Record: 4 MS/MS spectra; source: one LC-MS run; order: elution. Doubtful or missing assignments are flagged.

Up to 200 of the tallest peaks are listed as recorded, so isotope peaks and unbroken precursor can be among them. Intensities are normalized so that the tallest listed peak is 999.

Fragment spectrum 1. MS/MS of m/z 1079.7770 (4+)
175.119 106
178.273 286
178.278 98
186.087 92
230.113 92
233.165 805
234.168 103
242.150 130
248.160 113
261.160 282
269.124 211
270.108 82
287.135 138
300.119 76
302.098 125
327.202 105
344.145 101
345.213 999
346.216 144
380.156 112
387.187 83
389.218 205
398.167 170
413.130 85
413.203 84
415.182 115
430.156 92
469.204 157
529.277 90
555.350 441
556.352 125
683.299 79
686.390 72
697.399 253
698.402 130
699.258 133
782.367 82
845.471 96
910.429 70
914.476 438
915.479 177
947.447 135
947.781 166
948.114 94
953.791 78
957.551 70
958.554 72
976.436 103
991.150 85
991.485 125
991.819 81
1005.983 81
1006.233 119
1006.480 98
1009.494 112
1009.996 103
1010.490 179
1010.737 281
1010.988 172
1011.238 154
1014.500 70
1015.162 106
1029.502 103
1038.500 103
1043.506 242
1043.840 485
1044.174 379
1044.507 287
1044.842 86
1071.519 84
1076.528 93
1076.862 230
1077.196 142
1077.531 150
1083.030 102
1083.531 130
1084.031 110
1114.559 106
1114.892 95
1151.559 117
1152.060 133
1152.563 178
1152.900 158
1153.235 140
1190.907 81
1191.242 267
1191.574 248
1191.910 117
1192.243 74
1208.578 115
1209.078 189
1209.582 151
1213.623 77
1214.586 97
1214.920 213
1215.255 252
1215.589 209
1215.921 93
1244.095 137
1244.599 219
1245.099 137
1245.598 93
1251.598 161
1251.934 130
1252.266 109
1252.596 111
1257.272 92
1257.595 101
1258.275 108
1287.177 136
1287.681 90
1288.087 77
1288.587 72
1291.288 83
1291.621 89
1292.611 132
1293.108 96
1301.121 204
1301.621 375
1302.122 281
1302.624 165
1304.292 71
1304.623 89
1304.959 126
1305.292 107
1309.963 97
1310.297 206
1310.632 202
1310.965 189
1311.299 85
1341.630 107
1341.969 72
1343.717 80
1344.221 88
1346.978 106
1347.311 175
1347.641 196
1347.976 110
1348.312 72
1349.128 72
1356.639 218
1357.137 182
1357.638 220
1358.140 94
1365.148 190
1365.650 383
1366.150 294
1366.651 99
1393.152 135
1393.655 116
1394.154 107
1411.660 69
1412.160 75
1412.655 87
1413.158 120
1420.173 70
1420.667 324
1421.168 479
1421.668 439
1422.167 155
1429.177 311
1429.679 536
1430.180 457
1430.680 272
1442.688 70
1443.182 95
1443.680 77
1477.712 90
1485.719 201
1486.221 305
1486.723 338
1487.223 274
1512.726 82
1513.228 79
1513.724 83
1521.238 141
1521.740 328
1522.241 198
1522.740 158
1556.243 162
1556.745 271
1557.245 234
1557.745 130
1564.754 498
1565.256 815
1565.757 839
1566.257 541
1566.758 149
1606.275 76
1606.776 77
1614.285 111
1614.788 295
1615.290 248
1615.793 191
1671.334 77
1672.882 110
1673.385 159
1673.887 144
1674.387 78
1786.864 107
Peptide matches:
- FLQGTQADDLVSAIQQNANHFT[-18.0106]ELFC[+57.0215]RAIDNNM[+15.9949]PLPTK: uncertain
- FLQGTQADDLVSAIQQNANHFTELFC[+57.0215]RAID[-18.0106]NNM[+15.9949]PLPTK: outside chance
- FLQGTQADDLVSAIQQNANHFTE[-18.0106]LFC[+57.0215]RAIDNNM[+15.9949]PLPTK: outside chance
- FLQGTQADDLVSAIQQNANH[+15.9949]FTELFC[+57.0215]RAID[-18.0106]NNMPLPTK: outside chance
Too few site-determining ions to place the modification firmly.
Peak labels under the best match:
m/z 345.213: y3
m/z 1565.757: y27²⁺ 2nd isotope
m/z 1565.256: y27²⁺ isotope
m/z 233.165: a2
m/z 1566.257: y27²⁺ 3rd isotope
m/z 1429.679: y24²⁺ isotope
m/z 1564.754: y27²⁺
m/z 1043.840: y27³⁺ isotope
m/z 1421.168: y24-NH3²⁺ isotope
m/z 1430.180: y24²⁺ 2nd isotope
m/z 555.350: y5
m/z 1421.668: y24-NH3²⁺ 2nd isotope
m/z 1365.650: y23²⁺ isotope
m/z 1044.174: y27³⁺ 2nd isotope
m/z 1301.621: y22²⁺ isotope
m/z 1486.723: y25²⁺ 2nd isotope
m/z 1521.740: y26²⁺ isotope
m/z 1420.667: y24-NH3²⁺
m/z 1429.177: y24²⁺
m/z 1486.221: y25²⁺ isotope
m/z 1614.788: y28²⁺ isotope
m/z 1366.150: y23²⁺ 2nd isotope
m/z 1044.507: y27³⁺ 3rd isotope
m/z 261.160: b2
m/z 1302.122: y22²⁺ 2nd isotope
m/z 1487.223: y25²⁺ 3rd isotope
m/z 1430.680: y24²⁺ 3rd isotope
m/z 1556.745: y27-NH3²⁺ isotope
m/z 1191.242: y31³⁺ isotope
m/z 1215.255: y32³⁺ 2nd isotope
m/z 1191.574: y31³⁺ 2nd isotope
m/z 1615.290: y28²⁺ 2nd isotope
m/z 1043.506: y27³⁺
m/z 1557.245: y27-NH3²⁺ 2nd isotope
m/z 1357.638: y23-NH3²⁺ 2nd isotope
m/z 1244.599: y21²⁺ isotope
m/z 1356.639: y23-NH3²⁺
m/z 1214.920: y32³⁺ isotope
m/z 269.124: internal-QGT-H2O
m/z 1215.589: y32³⁺ 3rd isotope
m/z 1310.297: y35³⁺ isotope
m/z 389.218: b3
m/z 1301.121: y22²⁺
m/z 1310.632: y35³⁺ 2nd isotope
m/z 1485.719: y25²⁺
m/z 1522.241: y26²⁺ 2nd isotope
m/z 1615.793: y28²⁺ 3rd isotope
m/z 1365.148: y23²⁺
m/z 1310.965: y35³⁺ 3rd isotope
m/z 1209.078: y20²⁺ isotope
m/z 1357.137: y23-NH3²⁺ isotope
m/z 1010.490: y17²⁺ 2nd isotope
m/z 1152.563: y19²⁺ 2nd isotope
m/z 1010.988: y17²⁺ 3rd isotope
m/z 1302.624: y22²⁺ 3rd isotope
m/z 1556.243: y27-NH3²⁺
m/z 1522.740: y26²⁺ 3rd isotope
m/z 1422.167: y24-NH3²⁺ 3rd isotope
m/z 1209.582: y20²⁺ 2nd isotope
m/z 346.216: y3 isotope
m/z 1521.238: y26²⁺
m/z 287.135: internal-QGT
m/z 1244.095: y21²⁺
m/z 1245.099: y21²⁺ 2nd isotope
m/z 1152.060: y19²⁺ isotope
m/z 1292.611: y22-NH3²⁺
m/z 1557.745: y27-NH3²⁺ 3rd isotope
m/z 242.150: internal-LQ
m/z 1083.531: y18²⁺ isotope
m/z 556.352: y5 isotope
m/z 302.098: internal-ADD
m/z 1191.910: y31³⁺ 3rd isotope
m/z 1151.559: y19²⁺
m/z 415.182: internal-ADDL
m/z 1208.578: y20²⁺
m/z 248.160: y2
m/z 1009.494: y17²⁺
m/z 1614.285: y28²⁺
m/z 1084.031: y18²⁺ 2nd isotope
m/z 327.202: y3-H2O
m/z 976.436: b9
m/z 234.168: a2 isotope
m/z 1009.996: y17²⁺ isotope
m/z 1083.030: y18²⁺
m/z 344.145: internal-DDL
m/z 1366.651: y23²⁺ 3rd isotope
m/z 1214.586: y32³⁺
m/z 1309.963: y35³⁺
m/z 1293.108: y22-NH3²⁺ isotope
m/z 1358.140: y23-NH3²⁺ 3rd isotope
m/z 1245.598: y21²⁺ 3rd isotope
m/z 1076.528: b20²⁺
m/z 1257.272: y33³⁺
m/z 186.087: internal-QG
m/z 430.156: internal-QADD
m/z 230.113: internal-TQ
m/z 529.277: b5-H2O
m/z 1071.519: b10-H2O
m/z 1513.724: y26-NH3²⁺ 2nd isotope
m/z 1512.726: y26-NH3²⁺
m/z 1190.907: y31³⁺
m/z 1513.228: y26-NH3²⁺ isotope
m/z 1420.173: y24-H2O²⁺
m/z 1014.500: y26³⁺
m/z 910.429: y23³⁺

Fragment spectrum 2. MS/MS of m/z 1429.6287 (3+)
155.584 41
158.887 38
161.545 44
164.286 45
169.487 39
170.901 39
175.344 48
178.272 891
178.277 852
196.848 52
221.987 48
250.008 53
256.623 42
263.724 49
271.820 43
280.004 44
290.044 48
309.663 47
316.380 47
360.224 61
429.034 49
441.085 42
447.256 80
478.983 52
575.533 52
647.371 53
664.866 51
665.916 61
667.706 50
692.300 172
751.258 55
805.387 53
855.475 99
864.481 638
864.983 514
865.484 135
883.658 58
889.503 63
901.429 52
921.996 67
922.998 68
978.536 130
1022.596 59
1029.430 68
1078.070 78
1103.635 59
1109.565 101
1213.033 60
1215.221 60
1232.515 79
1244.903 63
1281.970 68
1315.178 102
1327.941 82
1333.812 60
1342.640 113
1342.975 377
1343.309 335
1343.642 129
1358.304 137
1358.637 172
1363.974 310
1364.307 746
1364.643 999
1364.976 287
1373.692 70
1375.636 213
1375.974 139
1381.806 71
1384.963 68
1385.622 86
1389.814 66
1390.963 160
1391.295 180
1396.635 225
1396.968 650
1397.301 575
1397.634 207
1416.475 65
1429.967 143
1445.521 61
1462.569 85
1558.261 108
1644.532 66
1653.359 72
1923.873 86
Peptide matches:
- RQYEDLENS[+79.9663]DDDLLS[+79.9663]DM[+15.9949]DIDPLREELTLESLSNVK selected as M+1: probable
Peak labels:
m/z 1396.968: precursor-H3PO4³⁺ isotope
m/z 864.481: y15²⁺
m/z 1397.301: precursor-H3PO4³⁺ 2nd isotope
m/z 864.983: y15²⁺ isotope
m/z 1396.635: precursor-H3PO4³⁺
m/z 1397.634: precursor-H3PO4³⁺ 3rd isotope
m/z 692.300: b5
m/z 865.484: y15²⁺ 2nd isotope
m/z 978.536: y17²⁺
m/z 1109.565: y19²⁺
m/z 855.475: y15-H2O²⁺
m/z 1462.569: b12-H3PO4
m/z 447.256: y4
m/z 1232.515: b10-H3PO4
m/z 921.996: y16²⁺
m/z 889.503: y8
m/z 1445.521: b11
m/z 360.224: y3
m/z 1103.635: y10
m/z 647.371: y6
m/z 805.387: b6

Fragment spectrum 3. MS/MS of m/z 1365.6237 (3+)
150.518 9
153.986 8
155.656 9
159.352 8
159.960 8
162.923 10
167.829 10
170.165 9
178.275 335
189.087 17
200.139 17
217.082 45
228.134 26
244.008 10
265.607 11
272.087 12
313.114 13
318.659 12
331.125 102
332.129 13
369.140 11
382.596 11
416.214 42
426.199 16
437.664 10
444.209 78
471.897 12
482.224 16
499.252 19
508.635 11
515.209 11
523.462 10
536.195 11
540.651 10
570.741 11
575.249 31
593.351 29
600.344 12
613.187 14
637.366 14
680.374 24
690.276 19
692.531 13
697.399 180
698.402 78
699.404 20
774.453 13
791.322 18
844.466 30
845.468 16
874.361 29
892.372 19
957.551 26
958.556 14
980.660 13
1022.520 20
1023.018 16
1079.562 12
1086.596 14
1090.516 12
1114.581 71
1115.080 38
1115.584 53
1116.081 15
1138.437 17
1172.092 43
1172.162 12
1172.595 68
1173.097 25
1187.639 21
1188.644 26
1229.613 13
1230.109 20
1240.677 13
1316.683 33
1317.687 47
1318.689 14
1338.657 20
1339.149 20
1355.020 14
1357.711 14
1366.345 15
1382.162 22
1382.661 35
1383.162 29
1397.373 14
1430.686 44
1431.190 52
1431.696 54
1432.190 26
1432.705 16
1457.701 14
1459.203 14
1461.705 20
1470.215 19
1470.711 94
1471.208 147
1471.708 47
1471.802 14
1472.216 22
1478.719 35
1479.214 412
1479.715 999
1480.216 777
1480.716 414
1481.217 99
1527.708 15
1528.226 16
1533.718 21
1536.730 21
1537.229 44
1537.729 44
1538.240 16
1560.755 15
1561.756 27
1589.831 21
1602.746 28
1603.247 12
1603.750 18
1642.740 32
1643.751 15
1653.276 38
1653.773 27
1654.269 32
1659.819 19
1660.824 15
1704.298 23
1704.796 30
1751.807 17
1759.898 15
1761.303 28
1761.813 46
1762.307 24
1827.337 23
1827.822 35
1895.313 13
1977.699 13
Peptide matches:
- SENLMDTTMDPPSSMN[+0.9840]DALREVVEDETELFPPNLTR: secure
Peak labels:
m/z 1479.715: y26²⁺ isotope
m/z 1480.216: y26²⁺ 2nd isotope
m/z 1480.716: y26²⁺ 3rd isotope
m/z 1479.214: y26²⁺
m/z 697.399: y6
m/z 1471.208: y26-NH3²⁺ isotope
m/z 331.125: b3
m/z 1470.711: y26-NH3²⁺
m/z 698.402: y6 isotope
m/z 444.209: b4
m/z 1114.581: y19²⁺
m/z 1172.595: y20²⁺ isotope
m/z 1431.696: y25²⁺ 2nd isotope
m/z 1115.584: y19²⁺ 2nd isotope
m/z 1431.190: y25²⁺ isotope
m/z 1471.708: y26-NH3²⁺ 2nd isotope
m/z 1317.687: y11 isotope
m/z 217.082: b2
m/z 1430.686: y25²⁺
m/z 1537.729: y27²⁺ 2nd isotope
m/z 1537.229: y27²⁺ isotope
m/z 1172.092: y20²⁺
m/z 416.214: a4
m/z 1115.080: y19²⁺ isotope
m/z 1382.661: y24²⁺ isotope
m/z 1316.683: y11
m/z 575.249: b5
m/z 844.466: y7
m/z 1383.162: y24²⁺ 2nd isotope
m/z 874.361: b8-H2O
m/z 1432.190: y25²⁺ 3rd isotope
m/z 957.551: y8
m/z 1188.644: y10 isotope
m/z 228.134: internal-NL
m/z 1173.097: y20²⁺ 2nd isotope
m/z 680.374: y6-NH3
m/z 1382.162: y24²⁺
m/z 1472.216: y26-NH3²⁺ 3rd isotope
m/z 1187.639: y10
m/z 1536.730: y27²⁺
m/z 1022.520: y17²⁺
m/z 699.404: y6 2nd isotope
m/z 1230.109: y21²⁺ isotope
m/z 690.276: b6
m/z 892.372: b8
m/z 1470.215: y26-H2O²⁺
m/z 1659.819: y14
m/z 791.322: b7
m/z 1751.807: y31-H2O²⁺
m/z 1138.437: b10
m/z 189.087: a2
m/z 200.139: internal-NL-CO
m/z 1023.018: y17²⁺ isotope
m/z 845.468: y7 isotope
m/z 1538.240: y27²⁺ 3rd isotope
m/z 426.199: b4-H2O
m/z 1527.708: y27-H2O²⁺
m/z 1116.081: y19²⁺ 3rd isotope
m/z 1660.824: y14 isotope
m/z 1560.755: y13
m/z 958.556: y8 isotope
m/z 1318.689: y11 2nd isotope
m/z 1086.596: y9
m/z 1229.613: y21²⁺
m/z 313.114: b3-H2O
m/z 332.129: b3 isotope
m/z 600.344: y5

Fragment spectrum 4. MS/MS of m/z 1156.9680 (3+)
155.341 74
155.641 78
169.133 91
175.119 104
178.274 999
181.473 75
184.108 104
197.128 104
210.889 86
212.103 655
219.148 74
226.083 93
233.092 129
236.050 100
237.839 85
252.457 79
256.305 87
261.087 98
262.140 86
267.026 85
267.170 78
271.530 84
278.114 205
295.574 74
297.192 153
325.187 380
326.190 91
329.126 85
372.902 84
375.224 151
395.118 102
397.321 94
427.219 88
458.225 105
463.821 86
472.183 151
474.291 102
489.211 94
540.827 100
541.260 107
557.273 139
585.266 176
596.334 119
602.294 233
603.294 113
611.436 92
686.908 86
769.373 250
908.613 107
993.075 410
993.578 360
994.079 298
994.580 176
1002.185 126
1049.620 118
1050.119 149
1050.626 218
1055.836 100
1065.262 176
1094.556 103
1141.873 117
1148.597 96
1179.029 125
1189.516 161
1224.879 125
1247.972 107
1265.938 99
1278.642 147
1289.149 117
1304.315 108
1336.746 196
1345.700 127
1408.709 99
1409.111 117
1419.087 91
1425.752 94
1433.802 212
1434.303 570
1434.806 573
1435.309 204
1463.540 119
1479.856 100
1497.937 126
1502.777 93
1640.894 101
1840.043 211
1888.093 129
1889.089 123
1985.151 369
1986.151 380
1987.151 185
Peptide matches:
- YNPNLPVTENIDLPPPLLSRFDLVYLVLDK selected as M+1: probable
Peak labels:
m/z 1434.806: y25²⁺ 2nd isotope
m/z 1434.303: y25²⁺ isotope
m/z 993.075: y17²⁺
m/z 325.187: internal-PNL
m/z 1986.151: y17 isotope
m/z 1985.151: y17
m/z 993.578: y17²⁺ isotope
m/z 994.079: y17²⁺ 2nd isotope
m/z 602.294: b5
m/z 1050.626: y18²⁺ 2nd isotope
m/z 1433.802: y25²⁺
m/z 278.114: b2
m/z 1435.309: y25²⁺ 3rd isotope
m/z 1987.151: y17 2nd isotope
m/z 585.266: b5-NH3
m/z 994.580: y17²⁺ 3rd isotope
m/z 375.224: y3
m/z 472.183: b4-NH3
m/z 1050.119: y18²⁺ isotope
m/z 1888.093: y16
m/z 1889.089: y16 isotope
m/z 1049.620: y18²⁺
m/z 603.294: b5 isotope
m/z 541.260: internal-PVTEN
m/z 458.225: internal-TENI
m/z 474.291: y4
m/z 261.087: b2-NH3
m/z 489.211: b4
m/z 326.190: internal-PNL isotope
m/z 427.219: internal-PVTE
m/z 262.140: y2

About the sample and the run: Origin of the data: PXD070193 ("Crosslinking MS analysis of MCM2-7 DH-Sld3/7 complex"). The sample was taken from Saccharomyces cerevisiae. Conditions of this sample: run type: fraction series; material: purified MCM2-7 double hexamer-Sld3/Sld7 protein complex; treatment: BS3 crosslinking; dose: 5 mM BS3; extract: tryptic peptides, size exclusion enriched crosslinked peptides; fraction: SEC fraction 5. Proteins were subjected to digestion with trypsin. Measurements were performed with Orbitrap Fusion Lumos as the instrument.